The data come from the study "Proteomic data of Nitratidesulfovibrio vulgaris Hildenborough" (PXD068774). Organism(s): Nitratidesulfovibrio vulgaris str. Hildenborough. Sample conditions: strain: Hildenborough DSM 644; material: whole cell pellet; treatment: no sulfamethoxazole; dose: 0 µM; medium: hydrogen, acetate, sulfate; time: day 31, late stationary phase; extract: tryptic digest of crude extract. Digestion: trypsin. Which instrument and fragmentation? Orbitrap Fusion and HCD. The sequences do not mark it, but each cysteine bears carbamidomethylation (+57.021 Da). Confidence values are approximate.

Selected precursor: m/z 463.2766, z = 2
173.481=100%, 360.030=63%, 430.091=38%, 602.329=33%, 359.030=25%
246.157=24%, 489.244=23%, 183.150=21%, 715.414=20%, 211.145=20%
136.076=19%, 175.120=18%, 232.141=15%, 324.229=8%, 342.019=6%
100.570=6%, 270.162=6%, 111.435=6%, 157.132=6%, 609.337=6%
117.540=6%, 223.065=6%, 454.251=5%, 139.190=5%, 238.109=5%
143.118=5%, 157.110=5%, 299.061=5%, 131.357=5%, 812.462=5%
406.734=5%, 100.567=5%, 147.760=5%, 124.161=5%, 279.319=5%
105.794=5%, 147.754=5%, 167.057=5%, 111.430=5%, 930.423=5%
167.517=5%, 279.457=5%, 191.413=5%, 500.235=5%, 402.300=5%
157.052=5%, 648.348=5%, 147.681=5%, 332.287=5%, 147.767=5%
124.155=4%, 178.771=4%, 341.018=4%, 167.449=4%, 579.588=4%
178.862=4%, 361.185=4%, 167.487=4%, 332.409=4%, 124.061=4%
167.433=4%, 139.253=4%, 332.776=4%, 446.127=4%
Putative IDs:
#1 LPLLAADGR	99%
Mods: none | Molecular formula: C41H72N12O12 | Monoisotopic mass: 924.5393 Da | Mass error: -0.7 ppm | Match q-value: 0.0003 | Source protein: histidine kinase (DVUA0087, Q72WK2) | Neutral mass: 924.539 Da | Residues whose order the peaks leave open: A5-D7
Annotation:
| m/z | ion |
|---|---|
| 175.120 | y1 |
| 232.141 | y2 |
| 489.244 | y5 |
| 602.329 | y6 |
| 715.414 | y7 |
| 812.462 | y8 |
| 406.734 | y8^2 |
| 211.145 | b2 |
| 324.229 | b3 |
| 157.110 | y1-H2O |
| 183.150 | a2 |